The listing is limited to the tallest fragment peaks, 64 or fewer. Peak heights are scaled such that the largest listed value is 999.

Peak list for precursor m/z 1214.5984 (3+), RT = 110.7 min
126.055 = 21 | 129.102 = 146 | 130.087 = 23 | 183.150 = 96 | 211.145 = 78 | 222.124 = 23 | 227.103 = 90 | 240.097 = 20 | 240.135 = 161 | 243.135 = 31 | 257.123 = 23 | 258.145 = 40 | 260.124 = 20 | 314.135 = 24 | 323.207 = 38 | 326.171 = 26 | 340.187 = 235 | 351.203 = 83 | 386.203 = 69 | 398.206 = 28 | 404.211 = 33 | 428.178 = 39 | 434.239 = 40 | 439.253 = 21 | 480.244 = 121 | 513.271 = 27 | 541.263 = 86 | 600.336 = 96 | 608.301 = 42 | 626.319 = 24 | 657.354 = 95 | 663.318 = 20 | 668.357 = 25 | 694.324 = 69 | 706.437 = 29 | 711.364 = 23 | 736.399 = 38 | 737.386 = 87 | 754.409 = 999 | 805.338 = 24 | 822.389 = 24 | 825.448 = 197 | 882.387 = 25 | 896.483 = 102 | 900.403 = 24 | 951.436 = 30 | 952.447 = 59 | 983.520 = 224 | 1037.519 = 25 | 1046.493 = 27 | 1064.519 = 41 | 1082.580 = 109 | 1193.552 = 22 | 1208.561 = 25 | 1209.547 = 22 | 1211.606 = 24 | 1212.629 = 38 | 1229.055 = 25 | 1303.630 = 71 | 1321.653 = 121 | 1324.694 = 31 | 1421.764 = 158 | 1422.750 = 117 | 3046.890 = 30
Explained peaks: 404.211 y3 +EQK, 600.336 y5 +PV, 657.354 y6 +G, 754.409 y7 +P, 825.448 y8 +A, 896.483 y9 +A, 983.520 y10 +S, 1082.580 y11 +V, 1211.606 y12 +E, 1324.694 y13 +L, 1421.764 y14 +P, 258.145 b2 +EK, 513.271 b5 +PGT, 1208.561 b10, 1321.653 b11 +L, 1046.493 b18 2+, 129.102 y1-H2O, 130.087 y1-NH3, 386.203 y3-H2O, 243.135 y4-H2O 2+, 736.399 y7-H2O, 737.386 y7-NH3, 240.135 b2-H2O, 1303.630 b11-H2O, 183.150 internal LP-CO, 211.145 internal LP, 227.103 internal PE, 257.123 internal QQ, 314.135 internal PES, 326.171 internal PVE, 340.187 internal ELP, 351.203 internal PGPV, 428.178 internal PESN, 439.253 internal PLEV, 480.244 internal PGPVE, 541.263 internal PESNL, 608.301 internal PGPVEQ, 694.324 internal PGTFYQ
Candidate: EKPGTFYQQELPESNLTEEPLEVSAAPGPVEQK (prob. 99%)
Modified residues: none | Monoisotopic mass: 3640.7785 Da | Protein match: Centrosome-associated protein ALMS1 (ALMS1, Q8TCU4) | Location: 626-658 | Residues whose order the peaks leave open: E1-K2, P3-T5, F6-E10, P12-E18, P29-V30, E31-K33

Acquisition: The sample analysed here came from Homo sapiens. The study identifies the protein content of purified human centrosomes. Two independently prepared centrosome fractions were analysed by nanoLC-MS/MS and their protein contents compared. The digest was prepared with trypsin. Fragmentation = HCD.